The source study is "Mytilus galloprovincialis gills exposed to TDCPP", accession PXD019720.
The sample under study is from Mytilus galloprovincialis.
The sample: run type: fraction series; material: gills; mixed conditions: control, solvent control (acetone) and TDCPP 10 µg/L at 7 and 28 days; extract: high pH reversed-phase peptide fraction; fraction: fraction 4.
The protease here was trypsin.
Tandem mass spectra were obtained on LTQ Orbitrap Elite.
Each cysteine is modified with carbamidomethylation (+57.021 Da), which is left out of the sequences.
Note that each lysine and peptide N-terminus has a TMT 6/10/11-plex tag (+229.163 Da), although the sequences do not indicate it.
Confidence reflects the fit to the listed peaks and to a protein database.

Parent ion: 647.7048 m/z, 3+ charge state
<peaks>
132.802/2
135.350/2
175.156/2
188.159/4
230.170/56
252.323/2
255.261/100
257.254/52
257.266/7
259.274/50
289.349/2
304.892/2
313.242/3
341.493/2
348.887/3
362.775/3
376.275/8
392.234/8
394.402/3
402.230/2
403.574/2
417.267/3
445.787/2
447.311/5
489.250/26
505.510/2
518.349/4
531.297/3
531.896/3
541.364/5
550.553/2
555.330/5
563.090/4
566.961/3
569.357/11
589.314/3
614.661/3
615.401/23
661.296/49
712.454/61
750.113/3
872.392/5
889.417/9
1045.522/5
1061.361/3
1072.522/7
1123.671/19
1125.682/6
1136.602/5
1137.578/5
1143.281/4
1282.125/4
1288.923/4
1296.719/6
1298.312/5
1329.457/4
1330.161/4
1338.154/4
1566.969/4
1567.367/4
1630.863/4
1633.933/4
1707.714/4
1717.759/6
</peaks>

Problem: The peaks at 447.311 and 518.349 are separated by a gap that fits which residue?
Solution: Here the gap is 71.038, a match for alanine (A) with its residue mass of 71.037.

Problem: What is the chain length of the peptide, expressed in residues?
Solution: A total of 13 residues.

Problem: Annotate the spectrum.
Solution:
mz,ion
376.275,y1+
447.311,y2+
518.349,y3+
615.401,y4+
712.454,y5+
489.250,b3+
661.296,b5+
872.392,b7+
569.357,internal PNK
230.170,tag ion

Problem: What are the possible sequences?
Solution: GSN[+0.9840]GDPNKPPAAK 0.95

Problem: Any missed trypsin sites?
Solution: No missed cleavages.

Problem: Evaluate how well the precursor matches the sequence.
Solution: Calculated m/z: 647.7051; error: -0.5 ppm.